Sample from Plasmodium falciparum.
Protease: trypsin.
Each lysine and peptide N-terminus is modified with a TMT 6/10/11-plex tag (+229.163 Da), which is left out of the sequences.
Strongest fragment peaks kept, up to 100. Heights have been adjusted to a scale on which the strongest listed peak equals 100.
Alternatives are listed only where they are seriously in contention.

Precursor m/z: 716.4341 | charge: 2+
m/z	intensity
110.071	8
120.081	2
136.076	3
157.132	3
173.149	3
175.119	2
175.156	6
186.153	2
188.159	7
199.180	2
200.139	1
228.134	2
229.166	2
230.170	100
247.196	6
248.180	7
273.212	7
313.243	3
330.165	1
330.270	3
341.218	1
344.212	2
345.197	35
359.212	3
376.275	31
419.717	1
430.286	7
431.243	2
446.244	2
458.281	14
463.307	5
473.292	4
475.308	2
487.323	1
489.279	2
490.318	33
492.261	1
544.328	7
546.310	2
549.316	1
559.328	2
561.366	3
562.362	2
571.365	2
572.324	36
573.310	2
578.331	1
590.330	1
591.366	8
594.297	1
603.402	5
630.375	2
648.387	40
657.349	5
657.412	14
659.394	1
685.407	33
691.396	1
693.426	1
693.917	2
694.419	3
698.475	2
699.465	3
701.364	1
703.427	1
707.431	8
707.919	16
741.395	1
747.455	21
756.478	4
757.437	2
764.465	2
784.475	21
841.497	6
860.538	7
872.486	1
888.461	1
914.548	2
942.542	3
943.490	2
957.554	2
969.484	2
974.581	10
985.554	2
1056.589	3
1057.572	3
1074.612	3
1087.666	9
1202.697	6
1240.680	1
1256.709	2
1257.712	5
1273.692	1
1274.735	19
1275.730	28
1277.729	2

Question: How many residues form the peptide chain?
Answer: Its length is 9 residues.

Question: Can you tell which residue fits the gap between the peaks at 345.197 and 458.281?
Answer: Between the peaks lies a gap of 113.084, matching leucine or isoleucine (L/I), for which the residue mass is 113.084.

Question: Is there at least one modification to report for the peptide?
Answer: No reportable modification.

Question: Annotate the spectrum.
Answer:
* 376.275 = y1+
* 490.318 = y2+
* 591.366 = y3+
* 648.387 = y4+
* 747.455 = y5+
* 860.538 = y6+
* 974.581 = y7+
* 1087.666 = y8+
* 345.197 = b1+
* 458.281 = b2+
* 572.324 = b3+
* 685.407 = b4+
* 784.475 = b5+
* 841.497 = b6+
* 942.542 = b7+
* 1056.589 = b8+
* 473.292 = y2-NH3+
* 630.375 = y4-H2O+
* 957.554 = y7-NH3+
* 430.286 = a2+
* 657.412 = a4+
* 756.478 = a5+
* 914.548 = a7+
* 707.431 = prec-H2O++
* 707.919 = prec-NH3++
* 200.139 = internal LN-CO
* 228.134 = internal LN
* 341.218 = internal LNL
* 230.170 = whole tag

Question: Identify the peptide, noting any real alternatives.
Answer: DLNLVGTNK, probability 0.99

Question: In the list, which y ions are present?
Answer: y1, y2, y3, y4, y5, y6, y7 and y8.